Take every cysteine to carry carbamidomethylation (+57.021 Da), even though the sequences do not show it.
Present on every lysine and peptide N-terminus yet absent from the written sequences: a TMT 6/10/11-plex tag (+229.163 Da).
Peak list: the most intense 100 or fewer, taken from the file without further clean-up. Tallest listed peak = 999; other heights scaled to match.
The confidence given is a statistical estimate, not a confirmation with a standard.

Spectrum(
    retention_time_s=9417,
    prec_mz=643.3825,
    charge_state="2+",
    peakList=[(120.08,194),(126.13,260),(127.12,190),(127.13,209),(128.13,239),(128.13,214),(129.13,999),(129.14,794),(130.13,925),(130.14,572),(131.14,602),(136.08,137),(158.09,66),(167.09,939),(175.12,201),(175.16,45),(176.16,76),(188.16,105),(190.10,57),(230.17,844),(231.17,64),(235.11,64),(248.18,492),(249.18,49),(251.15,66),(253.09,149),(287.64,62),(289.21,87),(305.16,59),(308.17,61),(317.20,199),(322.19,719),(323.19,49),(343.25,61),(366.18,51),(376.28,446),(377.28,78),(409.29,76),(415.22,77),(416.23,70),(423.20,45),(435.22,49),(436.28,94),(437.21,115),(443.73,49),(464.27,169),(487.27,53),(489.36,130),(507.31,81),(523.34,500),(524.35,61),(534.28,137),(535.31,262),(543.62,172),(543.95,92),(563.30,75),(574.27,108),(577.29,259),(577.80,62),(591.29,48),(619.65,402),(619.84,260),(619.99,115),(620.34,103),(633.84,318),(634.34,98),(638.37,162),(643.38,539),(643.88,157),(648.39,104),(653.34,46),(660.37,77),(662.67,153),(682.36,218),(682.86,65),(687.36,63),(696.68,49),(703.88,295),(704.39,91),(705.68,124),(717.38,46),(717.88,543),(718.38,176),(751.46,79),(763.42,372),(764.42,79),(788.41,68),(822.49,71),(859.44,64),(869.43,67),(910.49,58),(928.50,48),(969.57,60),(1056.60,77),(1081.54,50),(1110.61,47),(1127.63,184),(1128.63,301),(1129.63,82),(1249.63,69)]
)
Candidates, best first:
#1 SFAIN(+0.98)FK - confident, 99%
Monoisotopic mass: 1284.7484 Da
Precursor error: +1.6 ppm
Backbone bonds with an ion: 6 of 6
Protein: Galectin-4 (LGALS4, P56470)
Taxon: Homo sapiens
Precursor neutral mass: 1284.750 Da
Residues the ladder does not order: none
What each peak is: 120.08 = imm(F) | 126.13 = reporter ion | 127.12 = reporter ion | 127.13 = reporter ion | 128.13 = reporter ion | 128.13 = reporter ion | 129.13 = reporter ion | 129.14 = reporter ion | 130.13 = reporter ion | 130.14 = reporter ion | 131.14 = reporter ion | 230.17 = whole tag | 231.17 = whole tag M+1 | 289.21 = a1 | 317.20 = b1 | 376.28 = y1 | 377.28 = y1 M+1 | 436.28 = a2 | 464.27 = b2 | 507.31 = a3 | 523.34 = y2 | 524.35 = y2 M+1 | 535.31 = b3 | 638.37 = y3 | 643.38 = parent^2 | 643.88 = parent^2 M+1 | 648.39 = b4 | 751.46 = y4 | 763.42 = b5 | 764.42 = b5 M+1 | 822.49 = y5 | 910.49 = b6 | 969.57 = y6

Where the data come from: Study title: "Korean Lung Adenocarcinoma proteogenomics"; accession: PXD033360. Material from Homo sapiens was analysed. Experimental condition: material: lung tissue; clinical group: never-smoker lung adenocarcinoma without EGFR or ALK alteration; extract: tryptic peptides, high-pH reversed-phase fraction, global proteome; fraction: 17. The proteins were cleaved with trypsin. The instrument in this experiment was Q Exactive; ions were fragmented by HCD.